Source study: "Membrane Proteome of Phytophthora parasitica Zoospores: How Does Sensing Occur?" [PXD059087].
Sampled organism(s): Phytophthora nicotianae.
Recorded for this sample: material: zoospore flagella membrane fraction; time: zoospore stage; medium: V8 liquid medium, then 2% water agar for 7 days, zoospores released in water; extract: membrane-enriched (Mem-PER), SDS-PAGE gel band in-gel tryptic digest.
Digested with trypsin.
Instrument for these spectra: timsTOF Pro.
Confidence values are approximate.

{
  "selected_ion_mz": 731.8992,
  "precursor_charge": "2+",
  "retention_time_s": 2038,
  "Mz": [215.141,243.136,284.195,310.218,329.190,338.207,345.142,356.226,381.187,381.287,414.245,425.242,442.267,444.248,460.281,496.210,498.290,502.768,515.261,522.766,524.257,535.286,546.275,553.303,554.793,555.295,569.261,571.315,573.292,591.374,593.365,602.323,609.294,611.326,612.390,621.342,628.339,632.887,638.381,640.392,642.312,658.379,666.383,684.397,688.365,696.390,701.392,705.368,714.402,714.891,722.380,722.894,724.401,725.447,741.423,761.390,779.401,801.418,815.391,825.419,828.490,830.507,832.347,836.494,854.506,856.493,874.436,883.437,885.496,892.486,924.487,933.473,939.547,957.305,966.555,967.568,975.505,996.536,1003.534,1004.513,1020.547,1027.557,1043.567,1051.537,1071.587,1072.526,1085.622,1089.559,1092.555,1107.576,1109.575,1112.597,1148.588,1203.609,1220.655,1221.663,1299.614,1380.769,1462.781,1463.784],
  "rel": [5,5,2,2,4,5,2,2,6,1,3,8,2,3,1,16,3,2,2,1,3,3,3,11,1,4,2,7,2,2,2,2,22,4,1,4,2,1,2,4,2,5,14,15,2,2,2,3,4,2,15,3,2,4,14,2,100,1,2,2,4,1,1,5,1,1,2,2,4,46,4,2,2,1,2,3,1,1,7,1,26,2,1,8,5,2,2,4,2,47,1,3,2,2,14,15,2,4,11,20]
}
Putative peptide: EILSQLGLLDM[+15.9949]SK
Confidence in the match: 0.99
Formula: C63H111N15O22S
Calculated mass: 1461.7749 Da
Backbone bonds with an ion: 9 of 12
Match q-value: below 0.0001
Neutral mass: 1461.784 Da
Residues the ladder does not order: E1-I2, M11-K13
Fragment matches:
215.141 a2
243.136 b2
338.207 b3-H2O
356.226 b3
381.187 y3
425.242 b4-H2O
442.267 internal-ILSQ
496.210 y4
553.303 b5-H2O
571.315 b5
602.323 y11-NH3 2+
609.294 y5
658.379 y12-H2O 2+
666.383 b6-H2O
684.397 b6
722.380 y6
722.894 parent-H2O 2+
724.401 b7-NH3
741.423 b7
761.390 y7-H2O
779.401 y7
828.490 y8-CH4SO
836.494 b8-H2O
854.506 b8
892.486 y8
1020.547 y9
1089.559 y10-H2O
1107.576 y10
1220.655 y11
1221.663 y11 iso1